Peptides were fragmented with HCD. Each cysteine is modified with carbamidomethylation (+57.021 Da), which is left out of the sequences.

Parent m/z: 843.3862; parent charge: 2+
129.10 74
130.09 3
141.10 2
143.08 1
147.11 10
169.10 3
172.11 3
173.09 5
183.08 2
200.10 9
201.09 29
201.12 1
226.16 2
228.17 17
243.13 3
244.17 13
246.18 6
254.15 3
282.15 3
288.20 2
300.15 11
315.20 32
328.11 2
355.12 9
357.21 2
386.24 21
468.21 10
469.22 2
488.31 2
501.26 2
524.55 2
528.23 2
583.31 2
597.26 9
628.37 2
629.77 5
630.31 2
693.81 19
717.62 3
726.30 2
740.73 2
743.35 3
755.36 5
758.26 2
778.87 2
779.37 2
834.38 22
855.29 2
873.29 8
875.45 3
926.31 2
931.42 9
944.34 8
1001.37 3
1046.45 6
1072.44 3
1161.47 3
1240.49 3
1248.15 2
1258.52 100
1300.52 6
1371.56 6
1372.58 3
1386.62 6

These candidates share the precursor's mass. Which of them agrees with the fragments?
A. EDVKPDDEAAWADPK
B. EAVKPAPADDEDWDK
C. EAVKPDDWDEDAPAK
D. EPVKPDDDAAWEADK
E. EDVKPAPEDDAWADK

Result: C, EAVKPDDWDEDAPAK.

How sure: 0.98
Ion assignments: 147.11 y1, 315.20 y3, 386.24 y4, 501.26 y5, 630.31 y6, 931.42 y8, 1046.45 y9, 1161.47 y10, 1258.52 y11, 629.77 y11²⁺, 1386.62 y12, 693.81 y12²⁺, 743.35 y13²⁺, 778.87 y14²⁺, 201.09 b2, 300.15 b3, 755.36 b7, 1300.52 b11, 1371.56 b12, 129.10 y1-H2O, 130.09 y1-NH3, 201.12 y2-NH3, 1240.49 y11-H2O, 183.08 b2-H2O, 282.15 b3-H2O, 726.30 b13-NH3²⁺, 173.09 a2, 834.38 p-H2O²⁺, 141.10 internal AP-CO, 169.10 internal AP, 226.16 internal KP, 228.17 internal VK, 328.11 internal PDD, 758.26 internal PDDWDE, 779.37 y14²⁺+i